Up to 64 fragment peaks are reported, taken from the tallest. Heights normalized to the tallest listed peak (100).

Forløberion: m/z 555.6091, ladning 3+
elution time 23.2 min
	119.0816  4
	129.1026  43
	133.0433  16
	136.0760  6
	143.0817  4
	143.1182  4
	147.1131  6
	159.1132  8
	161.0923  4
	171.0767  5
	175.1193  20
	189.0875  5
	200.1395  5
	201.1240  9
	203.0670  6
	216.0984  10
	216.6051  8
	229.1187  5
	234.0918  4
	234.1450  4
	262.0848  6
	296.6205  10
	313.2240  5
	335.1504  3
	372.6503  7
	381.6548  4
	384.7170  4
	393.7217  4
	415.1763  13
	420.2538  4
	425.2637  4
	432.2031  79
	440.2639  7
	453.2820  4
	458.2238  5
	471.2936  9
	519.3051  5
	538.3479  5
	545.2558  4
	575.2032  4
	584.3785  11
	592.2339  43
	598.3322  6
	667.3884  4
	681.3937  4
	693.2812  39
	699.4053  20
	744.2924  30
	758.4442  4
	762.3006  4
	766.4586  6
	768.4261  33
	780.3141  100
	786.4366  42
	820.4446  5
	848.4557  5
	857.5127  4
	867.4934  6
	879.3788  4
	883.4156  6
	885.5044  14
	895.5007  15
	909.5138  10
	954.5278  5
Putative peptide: KLAGTLDSVSTC(+57.02)PC(+57.02)R
Chance of being right: 0.99
PTMs: carbamidomethylation on C12 and carbamidomethylation on C14 | Theoretical neutral mass: 1663.8022 Da | Error: +2.0 ppm | Intensity explained: 72% | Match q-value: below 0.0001 | Measured neutral mass: 1663.805 Da | Order not fixed by the main ion series: K1-A3, G4-T5
Peak labels:
	119.0816  4 <none>
	129.1026  43 <none>
	133.0433  16 <Imm-C(cam)>
	136.0760  6 <none>
	143.0817  4 <none>
	143.1182  4 <none>
	147.1131  6 <none>
	159.1132  8 <none>
	161.0923  4 <int. ST-28>
	171.0767  5 <int. ST-18>
	175.1193  20 <y1>
	189.0875  5 <int. ST>
	200.1395  5 <none>
	201.1240  9 <int. LD-28>
	203.0670  6 <int. DS>
	216.0984  10 <none>
	216.6051  8 <y3^2>
	229.1187  5 <int. LD>
	234.0918  4 <int. TC(+57.02)-28>
	234.1450  4 <none>
	262.0848  6 <int. TC(+57.02)>
	296.6205  10 <y4^2>
	313.2240  5 <b3>
	335.1504  3 <y2>
	372.6503  7 <none>
	381.6548  4 <y6-18^2>
	384.7170  4 <b8-18^2>
	393.7217  4 <b8^2>
	415.1763  13 <y3-17>
	420.2538  4 <none>
	425.2637  4 <none>
	432.2031  79 <y3>
	440.2639  7 <none>
	453.2820  4 <b5-18>
	458.2238  5 <none>
	471.2936  9 <b5>
	519.3051  5 <none>
	538.3479  5 <none>
	545.2558  4 <none>
	575.2032  4 <y4-17>
	584.3785  11 <b6>
	592.2339  43 <y4>
	598.3322  6 <none>
	667.3884  4 <none>
	681.3937  4 <b7-18>
	693.2812  39 <y5>
	699.4053  20 <b7>
	744.2924  30 <none>
	758.4442  4 <a8>
	762.3006  4 <y6-18>
	766.4586  6 <none>
	768.4261  33 <b8-18>
	780.3141  100 <y6>
	786.4366  42 <b8>
	820.4446  5 <none>
	848.4557  5 <none>
	857.5127  4 <a9>
	867.4934  6 <b9-18>
	879.3788  4 <y7>
	883.4156  6 <none>
	885.5044  14 <b9>
	895.5007  15 <none>
	909.5138  10 <none>
	954.5278  5 <b10-18>

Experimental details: The specimen is from Photorhabdus laumondii. Protein digestion was performed with trypsin. Tandem mass spectra were obtained on Q Exactive.